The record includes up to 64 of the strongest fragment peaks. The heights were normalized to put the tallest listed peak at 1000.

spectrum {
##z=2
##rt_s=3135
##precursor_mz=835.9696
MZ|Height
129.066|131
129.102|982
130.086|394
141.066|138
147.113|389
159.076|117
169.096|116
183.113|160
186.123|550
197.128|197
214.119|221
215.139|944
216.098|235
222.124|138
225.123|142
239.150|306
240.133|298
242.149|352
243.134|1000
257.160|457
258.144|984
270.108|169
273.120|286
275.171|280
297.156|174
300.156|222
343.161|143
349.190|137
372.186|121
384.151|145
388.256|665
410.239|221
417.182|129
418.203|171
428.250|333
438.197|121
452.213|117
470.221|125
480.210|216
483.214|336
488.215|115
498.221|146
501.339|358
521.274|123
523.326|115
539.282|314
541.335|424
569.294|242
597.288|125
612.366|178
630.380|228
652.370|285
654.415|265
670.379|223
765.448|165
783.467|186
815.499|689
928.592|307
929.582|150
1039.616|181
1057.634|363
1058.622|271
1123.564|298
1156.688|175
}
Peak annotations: 147.113: y1, 275.171: y2, 388.256: y3, 501.339: y4, 630.380: y5, 815.499: y7, 1057.634: y9, 1156.688: y10, 243.134: b2, 300.156: b3, 129.102: y1-18, 130.086: y1-17, 257.160: y2-18, 258.144: y2-17, 612.366: y5-18, 1039.616: y9-18, 225.123: b2-18, 498.221: b5-17, 597.288: b6-17, 215.139: a2, 141.066: int. GT-18, 159.076: int. GT, 186.123: int. GK, 214.119: int. NV, 216.098: int. TN, 242.149: int. LQ, 273.120: int. GTN, 343.161: int. NVE, 372.186: int. GTNV, 428.250: int. ELGK
Possible peptides:
#1 LEGTNVELGKEILQK - 99%
Modifications: none | Cleavages seen: 10 of 14 | Source protein: Succinate--CoA ligase [ADP-forming] subunit beta (sucC, A0A0B6AYZ8) | Residues: 349-363 | Taxon: Priestia megaterium | Neutral mass: 1669.925 Da

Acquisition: Organism(s): Priestia megaterium NBRC 15308 = ATCC 14581. Experimental condition: strain: NBRC 15308 (ATCC 14581). Enzyme used for proteolysis: trypsin. The mass spectrometer used for acquisition was Q Exactive.